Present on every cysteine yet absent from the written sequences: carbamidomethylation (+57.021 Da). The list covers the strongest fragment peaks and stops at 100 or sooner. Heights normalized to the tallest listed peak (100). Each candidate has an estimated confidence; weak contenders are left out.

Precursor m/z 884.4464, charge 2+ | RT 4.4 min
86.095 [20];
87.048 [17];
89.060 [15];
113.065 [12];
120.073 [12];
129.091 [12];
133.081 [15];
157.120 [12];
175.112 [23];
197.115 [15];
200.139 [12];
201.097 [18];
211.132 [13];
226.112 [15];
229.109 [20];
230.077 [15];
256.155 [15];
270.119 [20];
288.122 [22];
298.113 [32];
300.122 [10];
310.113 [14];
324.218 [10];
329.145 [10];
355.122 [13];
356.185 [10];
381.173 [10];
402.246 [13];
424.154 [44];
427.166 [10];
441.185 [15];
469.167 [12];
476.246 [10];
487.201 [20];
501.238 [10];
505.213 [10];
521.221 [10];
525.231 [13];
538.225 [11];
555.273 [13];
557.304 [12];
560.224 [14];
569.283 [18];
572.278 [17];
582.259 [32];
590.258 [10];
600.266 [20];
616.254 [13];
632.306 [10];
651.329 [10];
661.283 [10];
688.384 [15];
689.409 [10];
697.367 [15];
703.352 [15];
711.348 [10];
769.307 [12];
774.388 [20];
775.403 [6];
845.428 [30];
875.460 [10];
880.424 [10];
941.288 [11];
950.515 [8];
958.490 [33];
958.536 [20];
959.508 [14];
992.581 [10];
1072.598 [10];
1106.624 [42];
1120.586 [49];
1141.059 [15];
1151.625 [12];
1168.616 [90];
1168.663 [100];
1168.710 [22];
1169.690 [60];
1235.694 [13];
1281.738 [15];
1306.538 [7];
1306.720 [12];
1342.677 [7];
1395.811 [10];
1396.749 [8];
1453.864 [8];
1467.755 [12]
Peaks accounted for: 703.352 = y6; 774.388 = y7 +A; 845.428 = y8 +A; 1168.663 = y11 +PII; 1281.738 = y12 +I; 487.201 = b4; 600.266 = b5 +I; 572.278 = y4-NH3; 1151.625 = y11-NH3; 298.113 = b2-H2O; 582.259 = b5-H2O; 875.460 = parent-H2O²⁺; 86.095 = immonium L/I
Sequence: EWGNIPIIAAGGIWDR (90%)
Calculated monoisotopic mass: 1766.9104 Da; Mass error: -18.2 ppm; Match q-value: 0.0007

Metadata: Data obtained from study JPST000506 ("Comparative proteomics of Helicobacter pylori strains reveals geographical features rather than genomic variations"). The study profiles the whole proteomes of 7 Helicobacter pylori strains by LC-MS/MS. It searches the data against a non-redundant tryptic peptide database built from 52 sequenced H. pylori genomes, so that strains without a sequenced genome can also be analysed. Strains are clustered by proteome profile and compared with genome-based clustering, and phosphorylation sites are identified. Sample details: organism: Helicobacter pylori. Proteins were digested with trypsin.